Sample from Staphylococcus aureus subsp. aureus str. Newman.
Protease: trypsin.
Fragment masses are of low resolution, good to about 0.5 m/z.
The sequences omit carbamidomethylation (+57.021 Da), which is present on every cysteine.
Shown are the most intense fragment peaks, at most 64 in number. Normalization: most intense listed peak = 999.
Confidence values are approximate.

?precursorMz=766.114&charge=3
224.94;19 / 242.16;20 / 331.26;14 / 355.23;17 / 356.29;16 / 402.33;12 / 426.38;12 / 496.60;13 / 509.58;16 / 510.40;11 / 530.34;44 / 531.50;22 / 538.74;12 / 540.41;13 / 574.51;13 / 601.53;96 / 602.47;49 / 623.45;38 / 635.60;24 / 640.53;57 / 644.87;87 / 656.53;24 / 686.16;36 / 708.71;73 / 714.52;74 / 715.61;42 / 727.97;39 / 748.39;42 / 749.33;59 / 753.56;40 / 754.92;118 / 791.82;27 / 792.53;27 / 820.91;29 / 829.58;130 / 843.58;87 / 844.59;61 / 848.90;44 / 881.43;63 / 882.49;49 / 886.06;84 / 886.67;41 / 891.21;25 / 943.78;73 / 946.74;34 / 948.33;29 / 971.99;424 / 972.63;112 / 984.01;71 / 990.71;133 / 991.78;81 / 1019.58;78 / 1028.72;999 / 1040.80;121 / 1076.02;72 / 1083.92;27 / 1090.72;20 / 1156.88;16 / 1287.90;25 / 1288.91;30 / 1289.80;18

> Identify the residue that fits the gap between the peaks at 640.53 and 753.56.
A residue mass of 113.08, that of leucine or isoleucine (L/I), matches the observed gap of 113.03.

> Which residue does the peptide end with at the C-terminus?
Lysine, written K.

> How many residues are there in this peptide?
21 residues long.

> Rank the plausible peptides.
LQIGDLLQKPTVFELAQAIAK
ID confidence: high
Other contenders: nothing close

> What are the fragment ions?
mz,ion
242.16,b2
530.34,y5
601.53,y6
602.47,y6 isotope
640.53,b6
644.87,y12(2+) or b12-H2O(2+)
708.71,y13(2+)
714.52,y7
715.61,y7 isotope
753.56,b7
843.58,y8
844.59,y8 isotope
848.90,b15(2+)
881.43,b8
948.33,b17(2+)
971.99,y18(2+)
972.63,y9-H2O
990.71,y9
991.78,y9 isotope
1076.02,b20(2+)
1287.90,y12
1288.91,b12-H2O

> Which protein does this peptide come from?
Putative long chain fatty acid-CoA ligase VraA (NWMN_0123, A0A0H3K687), residues 957 to 977.

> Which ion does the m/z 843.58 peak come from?
m/z 843.58 = y8; the last 8 residues (ELAQAIAK), charge 1+.

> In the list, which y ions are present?
y5, y6, y7, y8, y9, y12, y13 and y18.

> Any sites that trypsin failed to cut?
No.